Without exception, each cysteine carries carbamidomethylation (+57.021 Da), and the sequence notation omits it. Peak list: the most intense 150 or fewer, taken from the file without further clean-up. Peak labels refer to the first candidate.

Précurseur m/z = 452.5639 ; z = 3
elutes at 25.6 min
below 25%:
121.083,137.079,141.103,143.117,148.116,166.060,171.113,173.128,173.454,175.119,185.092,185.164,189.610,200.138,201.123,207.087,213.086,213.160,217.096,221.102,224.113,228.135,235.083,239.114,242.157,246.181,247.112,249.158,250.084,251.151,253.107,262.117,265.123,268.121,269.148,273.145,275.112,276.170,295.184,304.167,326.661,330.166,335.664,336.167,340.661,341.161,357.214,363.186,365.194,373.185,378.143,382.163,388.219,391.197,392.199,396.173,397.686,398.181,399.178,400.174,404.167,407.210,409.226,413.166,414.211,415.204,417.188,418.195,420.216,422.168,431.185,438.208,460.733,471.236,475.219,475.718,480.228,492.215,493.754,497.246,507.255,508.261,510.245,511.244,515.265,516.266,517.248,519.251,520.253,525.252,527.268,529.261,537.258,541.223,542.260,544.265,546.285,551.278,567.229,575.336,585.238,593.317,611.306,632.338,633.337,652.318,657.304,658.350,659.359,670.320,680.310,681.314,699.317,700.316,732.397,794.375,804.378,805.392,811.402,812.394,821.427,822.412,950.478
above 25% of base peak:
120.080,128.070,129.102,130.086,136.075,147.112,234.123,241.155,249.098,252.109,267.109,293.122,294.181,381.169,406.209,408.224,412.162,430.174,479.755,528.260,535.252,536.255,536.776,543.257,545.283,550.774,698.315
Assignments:
y1 +K: 147.11
y2 +F: 294.18
y3 +N: 408.22
y4 +H: 545.28
y4(2+): 273.15
y6 +YI: 821.43
y7 +E: 950.48
b2 +[+26.0157]-LE: 269.15
b3 +H: 406.21
b4 +E: 535.25
b5 +Y: 698.32
b6 +I: 811.40
y1-H2O: 129.10
y1-NH3: 130.09
y2-H2O: 276.17
y3-NH3: 391.20
y4-NH3: 528.26
b5-H2O: 680.31
a2: 241.16
a4: 507.26
a5: 670.32
int. IHN: 365.19
int. HNF: 399.18
int. HEY-H2O: 412.16
int. YIH: 414.21
int. HEY: 430.17
int. HEYI: 543.26
Imm-F: 120.08
Imm-Y: 136.08
Imm-F iso1: 121.08
Imm-Y iso1: 137.08
y1 iso1: 148.12
a2 iso1: 242.16
y2 iso1: 295.18
y3-NH3 iso1: 392.20
b3 iso1: 407.21
y3 iso1: 409.23
int. HEY-H2O iso1: 413.17
a4 iso1: 508.26
y4-NH3 iso1: 529.26
b4 iso1: 536.26
b4 iso2: 537.26
int. HEYI iso1: 544.27
y4 iso1: 546.29
b5-H2O iso1: 681.31
b5 iso1: 699.32
b5 iso2: 700.32
Best hit: [+26.0157]-LEHEYIHNFK (85%)
Theoretical neutral mass: 1354.6670 Da
Error: +2.1 ppm
Matched intensity: 51%
Cleavages seen: 8 of 9
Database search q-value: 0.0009
Neutral mass: 1354.670 Da
Residues the ladder does not order: L1-E2

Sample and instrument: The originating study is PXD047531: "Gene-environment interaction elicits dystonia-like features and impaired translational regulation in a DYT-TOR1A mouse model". Species: Mus musculus. The protein sample was treated with trypsin for digestion. The peptide ions were fragmented by HCD; the mass spectrometer was Orbitrap Fusion.